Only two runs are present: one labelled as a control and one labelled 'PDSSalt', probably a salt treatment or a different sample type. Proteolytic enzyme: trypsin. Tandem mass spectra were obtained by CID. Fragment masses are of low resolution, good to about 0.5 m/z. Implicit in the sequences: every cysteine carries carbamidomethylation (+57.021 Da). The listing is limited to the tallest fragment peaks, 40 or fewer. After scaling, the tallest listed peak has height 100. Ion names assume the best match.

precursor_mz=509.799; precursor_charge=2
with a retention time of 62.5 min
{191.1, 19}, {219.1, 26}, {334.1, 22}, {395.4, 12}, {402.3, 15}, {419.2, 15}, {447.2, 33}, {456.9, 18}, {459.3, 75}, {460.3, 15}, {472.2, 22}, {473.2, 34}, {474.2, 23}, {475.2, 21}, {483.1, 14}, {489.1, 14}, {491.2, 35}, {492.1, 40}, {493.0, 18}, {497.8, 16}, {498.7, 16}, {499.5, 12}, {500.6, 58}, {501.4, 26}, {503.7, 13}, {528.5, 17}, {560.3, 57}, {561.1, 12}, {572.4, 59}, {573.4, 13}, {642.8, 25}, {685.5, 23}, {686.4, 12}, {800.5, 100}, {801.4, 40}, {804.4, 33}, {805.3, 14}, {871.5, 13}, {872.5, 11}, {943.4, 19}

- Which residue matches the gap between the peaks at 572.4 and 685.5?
  Measured gap 113.1 versus residue mass 113.1: a match to leucine or isoleucine (L/I).

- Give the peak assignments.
  402.3 -> y4, 459.3 -> y5, 572.4 -> y6, 685.5 -> y7, 800.5 -> y8, 871.5 -> y9, 219.1 -> b2, 334.1 -> b3, 447.2 -> b4, 560.3 -> b5, 872.5 -> b9, 191.1 -> a2, 419.2 -> a4, 500.6 -> precursor-H2O++, 460.3 -> y5 isotope, 561.1 -> b5 isotope, 573.4 -> y6 isotope, 686.4 -> y7 isotope

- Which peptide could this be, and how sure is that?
  - FADLLGLAAK (99%)

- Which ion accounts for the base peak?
  At m/z 800.5 the ion is y8, which denotes the last 8 residues (DLLGLAAK), charge 1+.

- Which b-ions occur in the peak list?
  b2, b3, b4, b5 and b9.

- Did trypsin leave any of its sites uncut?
  None were missed.

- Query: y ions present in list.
  y4, y5, y6, y7, y8 and y9.